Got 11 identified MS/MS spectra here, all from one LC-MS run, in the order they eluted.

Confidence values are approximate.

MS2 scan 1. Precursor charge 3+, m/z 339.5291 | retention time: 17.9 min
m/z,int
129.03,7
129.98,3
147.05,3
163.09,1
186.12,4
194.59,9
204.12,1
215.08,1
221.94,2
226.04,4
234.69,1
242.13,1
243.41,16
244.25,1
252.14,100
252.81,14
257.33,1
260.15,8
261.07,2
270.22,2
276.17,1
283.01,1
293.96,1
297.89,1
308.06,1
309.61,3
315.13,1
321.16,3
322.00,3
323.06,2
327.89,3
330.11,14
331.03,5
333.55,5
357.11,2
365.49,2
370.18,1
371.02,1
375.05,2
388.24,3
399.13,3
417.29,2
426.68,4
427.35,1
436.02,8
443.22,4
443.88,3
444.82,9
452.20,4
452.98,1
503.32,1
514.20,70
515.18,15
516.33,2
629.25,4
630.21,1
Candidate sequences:
1. IREDDKLK 99%
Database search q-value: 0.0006
Protein match: Two-component system chemotaxis response regulator CheV (HNR31_000954, A0A7V9Z530)
Peak identities:
129.03 y1-H2O
147.05 y1
194.59 y3++
252.14 y4++
260.15 y2
309.61 y5++
388.24 y3
399.13 b3
436.02 b7++
452.20 y7++
514.20 b4
515.18 b4 isotope
629.25 b5
630.21 b5 isotope

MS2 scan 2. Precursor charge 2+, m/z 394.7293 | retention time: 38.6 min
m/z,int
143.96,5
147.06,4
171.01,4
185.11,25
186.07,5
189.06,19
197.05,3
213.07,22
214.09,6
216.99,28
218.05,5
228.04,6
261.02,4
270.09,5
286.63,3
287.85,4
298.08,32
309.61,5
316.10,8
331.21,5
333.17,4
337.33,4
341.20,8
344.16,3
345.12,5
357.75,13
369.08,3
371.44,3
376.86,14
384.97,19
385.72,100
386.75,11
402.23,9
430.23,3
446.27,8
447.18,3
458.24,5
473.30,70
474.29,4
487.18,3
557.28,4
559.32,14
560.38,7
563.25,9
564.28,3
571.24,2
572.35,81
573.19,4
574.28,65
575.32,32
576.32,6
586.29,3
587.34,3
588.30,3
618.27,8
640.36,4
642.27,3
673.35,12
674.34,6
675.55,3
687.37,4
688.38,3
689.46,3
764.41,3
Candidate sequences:
1. DTVAALAK 99%
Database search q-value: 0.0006
Protein match: 3-hydroxyisobutyrate dehydrogenase (HNR31_000972, A0A7V9Z512)
Peak identities:
147.06 y1
189.06 a2
216.99 b2
218.05 y2
298.08 b3-H2O
316.10 b3
331.21 y3
369.08 b4-H2O
385.72 parent-H2O++
402.23 y4
430.23 a5
458.24 b5
473.30 y5
474.29 y5 isotope
571.24 b6
572.35 y6
573.19 y6 isotope
642.27 b7
673.35 y7
674.34 y7 isotope

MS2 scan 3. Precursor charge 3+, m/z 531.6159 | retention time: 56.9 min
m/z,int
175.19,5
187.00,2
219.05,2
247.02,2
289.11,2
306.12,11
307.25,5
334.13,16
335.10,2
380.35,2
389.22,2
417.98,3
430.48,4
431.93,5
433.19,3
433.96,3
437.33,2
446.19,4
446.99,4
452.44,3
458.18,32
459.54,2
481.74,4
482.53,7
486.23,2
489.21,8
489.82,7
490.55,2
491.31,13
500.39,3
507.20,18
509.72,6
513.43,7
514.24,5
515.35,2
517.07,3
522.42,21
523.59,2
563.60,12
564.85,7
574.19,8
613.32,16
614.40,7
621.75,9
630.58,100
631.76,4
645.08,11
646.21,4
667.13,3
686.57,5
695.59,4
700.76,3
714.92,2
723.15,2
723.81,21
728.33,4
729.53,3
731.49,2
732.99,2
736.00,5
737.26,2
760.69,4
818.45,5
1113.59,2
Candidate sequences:
1. FWLEQDKEELKK 99%
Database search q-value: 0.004
Protein match: S-ribosylhomocysteine lyase (luxS, A0A7V9Z4H5)
Peak identities:
306.12 a2
334.13 b2
621.75 y10-H2O++ or y10-NH3++
630.58 y10++
723.81 b11++ or y11++

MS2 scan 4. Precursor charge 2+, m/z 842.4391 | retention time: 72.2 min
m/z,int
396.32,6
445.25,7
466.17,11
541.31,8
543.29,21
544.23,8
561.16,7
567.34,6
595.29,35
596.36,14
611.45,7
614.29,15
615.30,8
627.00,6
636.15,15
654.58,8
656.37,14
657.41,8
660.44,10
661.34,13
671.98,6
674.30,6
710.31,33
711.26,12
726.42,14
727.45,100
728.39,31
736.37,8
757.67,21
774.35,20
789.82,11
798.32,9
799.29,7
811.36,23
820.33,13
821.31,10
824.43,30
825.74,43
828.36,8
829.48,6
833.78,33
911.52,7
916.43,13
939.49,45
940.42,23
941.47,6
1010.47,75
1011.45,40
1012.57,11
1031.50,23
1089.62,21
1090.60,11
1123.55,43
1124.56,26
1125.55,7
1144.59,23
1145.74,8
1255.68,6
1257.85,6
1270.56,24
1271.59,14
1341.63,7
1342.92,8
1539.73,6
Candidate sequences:
1. GLTAAFLATKDEQYR 99%
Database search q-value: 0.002
Protein match: Uncharacterized protein (HNR31_000667, A0A7V9Z4S7)
Peak identities:
396.32 b5-H2O
466.17 y3
543.29 b6-H2O
561.16 b6
595.29 y4
596.36 y4 isotope
627.00 y10-H2O++
636.15 y10++
656.37 b7-H2O
674.30 b7
710.31 y5
711.26 y5 isotope
727.45 b8-H2O
728.39 b8-H2O isotope
757.67 y13++
820.33 y6-H2O
828.36 b9-H2O
833.78 parent-H2O++
939.49 y7
940.42 y7 isotope
1010.47 y8
1011.45 y8 isotope
1089.62 b11
1090.60 b11 isotope
1123.55 y9
1124.56 y9 isotope
1270.56 y10
1271.59 y10 isotope
1341.63 y11

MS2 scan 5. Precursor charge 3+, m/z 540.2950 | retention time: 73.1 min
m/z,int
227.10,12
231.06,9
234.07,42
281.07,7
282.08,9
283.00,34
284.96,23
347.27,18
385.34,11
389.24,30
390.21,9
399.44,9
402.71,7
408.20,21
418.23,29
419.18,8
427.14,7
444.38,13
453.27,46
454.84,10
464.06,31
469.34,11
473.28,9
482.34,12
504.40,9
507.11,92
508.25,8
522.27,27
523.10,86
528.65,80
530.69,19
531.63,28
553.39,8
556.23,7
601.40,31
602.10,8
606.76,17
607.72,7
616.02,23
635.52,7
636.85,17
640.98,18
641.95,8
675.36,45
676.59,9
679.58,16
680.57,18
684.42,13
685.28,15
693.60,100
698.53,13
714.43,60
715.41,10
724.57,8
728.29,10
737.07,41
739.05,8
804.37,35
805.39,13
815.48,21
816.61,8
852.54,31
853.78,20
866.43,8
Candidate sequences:
1. KIFPDLTEEQAISK 99%
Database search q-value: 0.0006
Protein match: Aminopeptidase (HNR31_001884, A0A7W0C037)
Peak identities:
234.07 y2
347.27 y3
389.24 b3
390.21 b3 isotope
402.71 y7++
408.20 b7++
418.23 y4
419.18 y4 isotope
453.27 y8++
601.40 b10++ or b5
616.02 y11++
636.85 b11++
675.36 y6
684.42 b12-H2O++
693.60 b12++
714.43 b6
715.41 b6 isotope
737.07 b13++
804.37 y7
805.39 y7 isotope
815.48 b7
816.61 b7 isotope

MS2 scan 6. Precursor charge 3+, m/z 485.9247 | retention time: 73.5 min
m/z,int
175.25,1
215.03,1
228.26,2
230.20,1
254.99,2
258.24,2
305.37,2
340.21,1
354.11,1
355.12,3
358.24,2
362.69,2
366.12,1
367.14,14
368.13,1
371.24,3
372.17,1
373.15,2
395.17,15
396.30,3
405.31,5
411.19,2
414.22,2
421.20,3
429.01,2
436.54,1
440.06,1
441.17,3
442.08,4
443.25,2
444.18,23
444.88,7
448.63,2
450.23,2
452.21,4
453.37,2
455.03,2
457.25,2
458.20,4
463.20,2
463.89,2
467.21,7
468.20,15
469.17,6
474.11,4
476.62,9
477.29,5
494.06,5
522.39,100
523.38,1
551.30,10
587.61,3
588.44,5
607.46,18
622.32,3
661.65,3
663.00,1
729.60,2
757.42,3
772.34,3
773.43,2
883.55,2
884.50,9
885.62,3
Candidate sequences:
1. EIGLGVYDIHSPR 99%
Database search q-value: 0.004
Protein match: 5-methyltetrahydropteroyltriglutamate--homocysteine methyltransferase (metE, A0A7V9Z791)
Peak identities:
362.69 y6++
367.14 b7++
395.17 b4-H2O
396.30 b4-H2O isotope
444.18 y7++
452.21 b5-H2O
453.37 b5-H2O isotope
522.39 y9++
551.30 b6-H2O
607.46 y11++

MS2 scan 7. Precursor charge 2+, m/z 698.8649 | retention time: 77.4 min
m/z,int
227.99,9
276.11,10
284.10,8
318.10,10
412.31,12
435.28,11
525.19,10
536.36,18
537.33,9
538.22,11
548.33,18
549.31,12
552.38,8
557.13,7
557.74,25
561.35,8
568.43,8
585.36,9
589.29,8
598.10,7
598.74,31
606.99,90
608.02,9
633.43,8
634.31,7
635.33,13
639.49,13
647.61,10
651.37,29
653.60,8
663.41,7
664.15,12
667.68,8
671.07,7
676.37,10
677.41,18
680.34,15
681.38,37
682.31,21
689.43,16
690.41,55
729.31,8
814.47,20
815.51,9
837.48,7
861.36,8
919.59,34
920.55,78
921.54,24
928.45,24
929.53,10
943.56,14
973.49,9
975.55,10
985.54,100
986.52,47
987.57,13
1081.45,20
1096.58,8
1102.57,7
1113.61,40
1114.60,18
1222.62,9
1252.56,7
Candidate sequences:
1. IAVQGNYDTFIR 99%
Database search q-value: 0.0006
Protein match: ABC-2 type transport system ATP-binding protein (HNR31_002293, A0A7V9Z7R3)
Peak identities:
284.10 b3
412.31 b4
435.28 y3
536.36 y4
537.33 y4 isotope
606.99 y10++
633.43 y5-H2O or y11-H2O++
651.37 y5
729.31 b7-NH3
814.47 y6
815.51 y6 isotope
861.36 b8
928.45 y7
929.53 y7 isotope
985.54 y8
986.52 y8 isotope
1096.58 y9-NH3
1113.61 y9
1114.60 y9 isotope
1222.62 b11

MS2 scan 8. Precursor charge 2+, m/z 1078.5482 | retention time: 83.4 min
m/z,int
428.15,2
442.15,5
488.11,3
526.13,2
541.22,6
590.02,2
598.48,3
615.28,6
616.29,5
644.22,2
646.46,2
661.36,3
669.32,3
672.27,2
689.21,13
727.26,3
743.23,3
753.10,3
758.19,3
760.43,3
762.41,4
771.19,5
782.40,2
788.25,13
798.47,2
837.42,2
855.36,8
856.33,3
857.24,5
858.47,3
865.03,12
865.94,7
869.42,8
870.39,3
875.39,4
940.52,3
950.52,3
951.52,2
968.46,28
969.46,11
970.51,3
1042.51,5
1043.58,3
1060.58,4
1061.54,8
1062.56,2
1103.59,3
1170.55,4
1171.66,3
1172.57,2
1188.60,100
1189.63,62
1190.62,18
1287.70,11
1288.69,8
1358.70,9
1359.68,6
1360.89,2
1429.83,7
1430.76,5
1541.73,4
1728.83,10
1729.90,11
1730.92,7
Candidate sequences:
1. GEQIPAMAAVPPTMFPENKK 90%
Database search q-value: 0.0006
Protein match: Oligopeptide transport system substrate-binding protein (HNR31_001697, A0A7W0BXU7)
Peak identities:
428.15 b4
615.28 y5
727.26 b7
762.41 y6
798.47 b8
865.03 y16++
869.42 b9
870.39 b9 isotope
875.39 y7-H2O
940.52 a10
950.52 b10-H2O
968.46 b10
969.46 b10 isotope
1170.55 y10-H2O
1188.60 y10
1189.63 y10 isotope
1287.70 y11
1288.69 y11 isotope
1358.70 y12
1359.68 y12 isotope
1429.83 y13
1430.76 y13 isotope
1541.73 b15
1728.83 y16
1729.90 y16 isotope

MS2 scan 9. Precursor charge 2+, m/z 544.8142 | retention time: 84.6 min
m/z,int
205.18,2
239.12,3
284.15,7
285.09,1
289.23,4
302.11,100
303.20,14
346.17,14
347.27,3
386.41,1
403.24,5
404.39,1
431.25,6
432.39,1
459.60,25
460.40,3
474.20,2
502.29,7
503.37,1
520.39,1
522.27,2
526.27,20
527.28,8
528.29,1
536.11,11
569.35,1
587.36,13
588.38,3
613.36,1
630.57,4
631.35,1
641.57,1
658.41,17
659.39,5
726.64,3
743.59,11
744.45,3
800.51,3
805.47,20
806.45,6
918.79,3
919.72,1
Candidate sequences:
1. GLLFAQLGNR 99%
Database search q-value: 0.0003
Protein match: UDP-N-acetylmuramoyl-L-alanyl-D-glutamate--2,6-diaminopimelate ligase (murE, A0A7V9Z4W7)
Peak identities:
284.15 b3
289.23 y2
346.17 y3
431.25 b4
432.39 b4 isotope
459.60 y4 or y8++
502.29 b5
503.37 b5 isotope
536.11 parent-H2O++
587.36 y5
588.38 y5 isotope
630.57 b6
658.41 y6
659.39 y6 isotope
726.64 b7-NH3
743.59 b7
744.45 b7 isotope
800.51 b8
805.47 y7
806.45 y7 isotope

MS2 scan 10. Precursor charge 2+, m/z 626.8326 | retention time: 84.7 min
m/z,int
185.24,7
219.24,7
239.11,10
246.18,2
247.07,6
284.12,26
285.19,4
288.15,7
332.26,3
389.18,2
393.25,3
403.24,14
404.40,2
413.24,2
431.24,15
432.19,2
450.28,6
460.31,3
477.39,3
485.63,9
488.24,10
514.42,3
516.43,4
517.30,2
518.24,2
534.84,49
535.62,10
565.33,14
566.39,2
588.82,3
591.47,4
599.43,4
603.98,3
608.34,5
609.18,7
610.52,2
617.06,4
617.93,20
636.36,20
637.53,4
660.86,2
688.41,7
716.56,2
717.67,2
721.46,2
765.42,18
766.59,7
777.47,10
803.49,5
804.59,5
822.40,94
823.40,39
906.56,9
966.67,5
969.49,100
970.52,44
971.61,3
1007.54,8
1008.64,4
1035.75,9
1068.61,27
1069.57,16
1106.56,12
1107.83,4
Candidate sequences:
1. ALVFGEADGFVK 99%
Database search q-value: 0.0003
Protein match: Dihydrolipoyl dehydrogenase (HNR31_000138, A0A7W0BYF8)
Peak identities:
185.24 b2
246.18 y2
284.12 b3
393.25 y3
403.24 a4
413.24 b4-H2O
431.24 b4
450.28 y4
460.31 a5
485.63 y9++
488.24 b5
534.84 y10++
565.33 y5
566.39 y5 isotope
591.47 y11++
599.43 b6-H2O
617.93 parent-H2O++
636.36 y6
637.53 y6 isotope
688.41 b7
765.42 y7
766.59 y7 isotope
803.49 b8
822.40 y8
823.40 y8 isotope
969.49 y9
970.52 y9 isotope
1007.54 b10
1008.64 b10 isotope
1068.61 y10
1069.57 y10 isotope
1106.56 b11

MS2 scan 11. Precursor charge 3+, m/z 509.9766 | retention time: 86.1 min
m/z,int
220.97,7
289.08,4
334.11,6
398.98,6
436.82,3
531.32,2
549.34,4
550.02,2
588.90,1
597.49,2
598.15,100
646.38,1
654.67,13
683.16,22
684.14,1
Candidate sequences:
1. YGLPPLKIDLALSK 90%
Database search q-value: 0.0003
Protein match: Putative YkwD family protein (HNR31_002365, A0A7W0BZG6)
Peak identities:
220.97 b2
334.11 b3
398.98 y11+++
436.82 y12+++
531.32 y5
549.34 y10++
598.15 y11++
646.38 y6
654.67 y12++
683.16 y13++

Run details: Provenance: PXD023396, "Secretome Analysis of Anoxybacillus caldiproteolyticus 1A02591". Sample source (organism): Thermaerobacillus caldiproteolyticus. Culture supernatant after 12 h at 55°C in casein medium; proteins precipitated with TCA/acetone, denatured in guanidine-HCl, reduced, alkylated, trypsin digested, ZipTip C18 desalted; LC-MS/MS on LTQ Orbitrap Elite. Sample details: strain: 1A02591; material: culture supernatant (secretome); medium: casein medium (0.3% casein, 0.2% yeast extract, artificial seawater, pH 7.5); time: 12 h growth at 55°C; extract: TCA/acetone precipitated proteins, trypsin digest; genome: JAEILW000000000. Proteins were subjected to digestion with trypsin. MS instrument: LTQ Orbitrap Elite | fragmentation: CID. Expect fragment mass errors of up to 0.5 m/z.